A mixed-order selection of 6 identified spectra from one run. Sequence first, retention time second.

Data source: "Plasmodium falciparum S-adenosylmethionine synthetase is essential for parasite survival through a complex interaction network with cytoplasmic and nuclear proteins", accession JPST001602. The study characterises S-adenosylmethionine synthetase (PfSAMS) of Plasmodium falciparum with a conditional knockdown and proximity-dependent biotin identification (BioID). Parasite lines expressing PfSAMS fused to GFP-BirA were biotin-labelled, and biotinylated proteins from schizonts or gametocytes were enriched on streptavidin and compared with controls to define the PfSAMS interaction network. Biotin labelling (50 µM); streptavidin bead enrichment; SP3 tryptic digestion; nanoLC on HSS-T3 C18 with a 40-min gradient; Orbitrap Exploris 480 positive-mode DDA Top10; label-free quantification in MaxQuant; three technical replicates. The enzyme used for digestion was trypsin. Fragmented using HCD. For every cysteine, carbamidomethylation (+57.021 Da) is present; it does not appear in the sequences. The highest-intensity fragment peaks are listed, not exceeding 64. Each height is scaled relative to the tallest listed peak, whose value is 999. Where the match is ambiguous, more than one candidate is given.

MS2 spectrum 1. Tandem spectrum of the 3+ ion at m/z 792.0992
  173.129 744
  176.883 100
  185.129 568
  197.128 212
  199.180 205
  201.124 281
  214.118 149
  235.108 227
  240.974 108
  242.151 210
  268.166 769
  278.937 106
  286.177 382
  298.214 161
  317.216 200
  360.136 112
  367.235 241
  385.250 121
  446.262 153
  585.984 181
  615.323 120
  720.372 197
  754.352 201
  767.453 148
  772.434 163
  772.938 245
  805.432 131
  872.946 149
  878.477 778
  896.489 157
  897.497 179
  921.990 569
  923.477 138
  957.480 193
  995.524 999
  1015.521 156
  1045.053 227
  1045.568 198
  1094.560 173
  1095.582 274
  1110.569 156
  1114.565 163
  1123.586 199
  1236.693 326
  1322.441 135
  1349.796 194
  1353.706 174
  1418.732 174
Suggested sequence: AITVFSPDGHLLQVEHALEAVK
Confidence in the match: near certain, 99%
Ions assigned: 173.129 is int TV-CO | 185.129 is b2 | 201.124 is int TV | 235.108 is int FS | 242.151 is int LQ | 268.166 is b3-H2O | 286.177 is b3 | 317.216 is y3 | 367.235 is b4-H2O | 385.250 is b4 | 446.262 is y4 | 767.453 is y7 | 772.434 is y14²⁺ | 772.938 is y14²⁺ isotope | 872.946 is b16²⁺ | 878.477 is y16²⁺ | 896.489 is y8 | 897.497 is y8 isotope | 921.990 is y17²⁺ | 995.524 is y18²⁺ | 1045.053 is y19²⁺ | 1095.582 is y20²⁺ | 1236.693 is y11 | 1349.796 is y12
RT: 38.3 min

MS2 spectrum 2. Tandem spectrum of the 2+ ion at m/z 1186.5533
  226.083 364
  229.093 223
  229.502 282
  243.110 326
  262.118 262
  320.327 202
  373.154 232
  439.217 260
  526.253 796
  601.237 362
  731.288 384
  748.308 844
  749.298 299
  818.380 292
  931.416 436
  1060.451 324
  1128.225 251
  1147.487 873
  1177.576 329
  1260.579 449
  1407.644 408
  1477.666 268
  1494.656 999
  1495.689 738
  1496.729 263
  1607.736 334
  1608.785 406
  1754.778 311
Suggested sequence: QNFNNFLSFLSENYQSYEK
Confidence in the match: near certain, 99%
Ions assigned: 226.083 is b2-NH3 | 229.093 is int NN | 243.110 is b2 | 262.118 is int NF | 373.154 is b3-NH3 | 439.217 is y3 | 526.253 is y4 | 601.237 is b5-NH3 | 748.308 is b6-NH3 | 931.416 is y7 | 1060.451 is y8 | 1147.487 is y9 | 1260.579 is y10 | 1407.644 is y11 | 1477.666 is y12-NH3 | 1494.656 is y12 | 1607.736 is y13
RT: 43.5 min

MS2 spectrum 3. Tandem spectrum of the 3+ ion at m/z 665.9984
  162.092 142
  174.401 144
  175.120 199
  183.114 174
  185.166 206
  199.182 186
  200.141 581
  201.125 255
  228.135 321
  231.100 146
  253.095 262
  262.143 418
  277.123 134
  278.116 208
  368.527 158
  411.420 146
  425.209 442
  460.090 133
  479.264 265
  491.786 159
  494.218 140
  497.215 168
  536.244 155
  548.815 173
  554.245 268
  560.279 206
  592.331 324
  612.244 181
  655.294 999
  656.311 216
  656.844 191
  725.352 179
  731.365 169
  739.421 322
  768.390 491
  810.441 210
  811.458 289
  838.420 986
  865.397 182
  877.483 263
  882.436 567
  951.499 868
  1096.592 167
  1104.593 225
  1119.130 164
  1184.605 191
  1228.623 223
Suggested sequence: LIDHLMDLYNITEYDK
Confidence in the match: near certain, 99%
Ions assigned: 199.182 is a2 | 200.141 is int NI-CO | 228.135 is int NI | 231.100 is int TE | 253.095 is int DH | 262.143 is y2 | 278.116 is int YN | 425.209 is y3 | 479.264 is b4 | 536.244 is y4-H2O | 554.245 is y4 | 655.294 is y5 | 768.390 is y6 | 838.420 is b7 | 865.397 is y7-NH3 | 882.436 is y7 | 951.499 is b8 | 1228.623 is b10
RT: 37.3 min

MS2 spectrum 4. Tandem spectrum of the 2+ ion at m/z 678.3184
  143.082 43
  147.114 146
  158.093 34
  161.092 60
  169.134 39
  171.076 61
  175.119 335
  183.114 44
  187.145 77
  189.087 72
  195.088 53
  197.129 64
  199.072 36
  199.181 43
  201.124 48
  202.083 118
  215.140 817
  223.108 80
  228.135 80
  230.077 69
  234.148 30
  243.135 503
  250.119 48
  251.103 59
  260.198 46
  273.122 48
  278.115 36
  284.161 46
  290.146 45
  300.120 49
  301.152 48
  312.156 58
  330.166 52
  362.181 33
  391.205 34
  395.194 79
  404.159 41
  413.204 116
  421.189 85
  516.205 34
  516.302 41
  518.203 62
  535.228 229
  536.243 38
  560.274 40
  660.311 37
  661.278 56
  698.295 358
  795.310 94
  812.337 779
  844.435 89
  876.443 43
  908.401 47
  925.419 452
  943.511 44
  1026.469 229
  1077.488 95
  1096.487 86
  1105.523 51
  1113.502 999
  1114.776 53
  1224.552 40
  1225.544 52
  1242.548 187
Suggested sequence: LESTLNYNMDR
Confidence in the match: near certain, 99%
Ions assigned: 158.093 is y1-NH3 | 161.092 is int ST-CO | 171.076 is int ST-H2O | 175.119 is y1 | 189.087 is int ST | 215.140 is a2 | 228.135 is int LN | 243.135 is b2 | 250.119 is int NY-CO | 273.122 is y2-NH3 | 278.115 is int NY | 290.146 is y2 | 312.156 is b3-H2O | 330.166 is b3 | 404.159 is y3-NH3 | 413.204 is b4-H2O | 421.189 is y3 | 518.203 is y4-NH3 | 535.228 is y4 | 698.295 is y5 | 795.310 is y6-NH3 | 812.337 is y6 | 908.401 is y7-NH3 | 925.419 is y7 | 1026.469 is y8 | 1113.502 is y9 | 1242.548 is y10
RT: 23.4 min

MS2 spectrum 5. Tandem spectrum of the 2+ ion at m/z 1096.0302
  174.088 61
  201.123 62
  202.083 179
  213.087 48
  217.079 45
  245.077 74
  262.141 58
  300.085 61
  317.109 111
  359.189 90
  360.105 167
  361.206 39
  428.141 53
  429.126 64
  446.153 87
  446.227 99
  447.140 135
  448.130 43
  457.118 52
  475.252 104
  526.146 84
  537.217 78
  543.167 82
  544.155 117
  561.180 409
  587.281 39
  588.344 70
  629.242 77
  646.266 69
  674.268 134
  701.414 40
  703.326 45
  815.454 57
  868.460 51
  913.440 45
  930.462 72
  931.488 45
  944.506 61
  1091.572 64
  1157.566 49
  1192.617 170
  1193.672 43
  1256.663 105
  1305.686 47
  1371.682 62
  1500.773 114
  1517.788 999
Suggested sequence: NSDEDIPDITFENLLNVDK
Confidence in the match: near certain, 99%
Ions assigned: 174.088 is a2 | 202.083 is b2 | 213.087 is int PD | 245.077 is int DE | 262.141 is y2 | 300.085 is b3-NH3 | 317.109 is b3 | 360.105 is int DED | 361.206 is y3 | 428.141 is b4-H2O | 429.126 is b4-NH3 | 446.153 is b4 | 447.140 is int SDED | 475.252 is y4 | 543.167 is b5-H2O | 544.155 is b5-NH3 | 561.180 is b5 | 588.344 is y5 | 646.266 is a6 | 674.268 is b6 | 701.414 is y6 | 815.454 is y7 | 944.506 is y8 | 1091.572 is y9 | 1192.617 is y10 | 1305.686 is y11 | 1500.773 is y13-NH3 | 1517.788 is y13
RT: 42.1 min

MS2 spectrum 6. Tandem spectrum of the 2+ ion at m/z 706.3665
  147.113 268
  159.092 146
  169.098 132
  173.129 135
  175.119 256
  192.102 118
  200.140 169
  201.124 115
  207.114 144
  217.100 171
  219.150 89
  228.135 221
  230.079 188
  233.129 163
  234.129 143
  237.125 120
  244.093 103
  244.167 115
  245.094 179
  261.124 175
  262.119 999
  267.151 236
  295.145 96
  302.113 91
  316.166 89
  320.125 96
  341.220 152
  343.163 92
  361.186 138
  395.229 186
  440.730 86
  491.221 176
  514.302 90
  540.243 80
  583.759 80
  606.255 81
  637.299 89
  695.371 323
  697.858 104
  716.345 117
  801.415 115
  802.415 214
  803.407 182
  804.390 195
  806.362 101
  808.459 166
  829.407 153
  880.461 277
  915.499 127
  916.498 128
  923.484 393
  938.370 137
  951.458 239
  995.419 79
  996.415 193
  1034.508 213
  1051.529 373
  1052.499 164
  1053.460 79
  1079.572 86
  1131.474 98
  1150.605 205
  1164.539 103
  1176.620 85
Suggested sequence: FNVQDISNVTFK
Confidence in the match: near certain, 99%
Ions assigned: 147.113 is y1 | 245.094 is b2-NH3 | 262.119 is b2 | 343.163 is int VQD | 361.186 is b3 | 395.229 is y3 | 695.371 is y6 | 697.858 is p-NH3²⁺ | 804.390 is b7 | 808.459 is y7 | 923.484 is y8 | 1034.508 is y9-NH3 | 1051.529 is y9 | 1150.605 is y10
Likely interfering peptide: HYYSNTDGLIFVVDSNDR [z=3] - 175.119 is y1 | 491.221 is y4 | 938.370 is b8 | 951.458 is y8 | 1164.539 is b10
RT: 32.9 min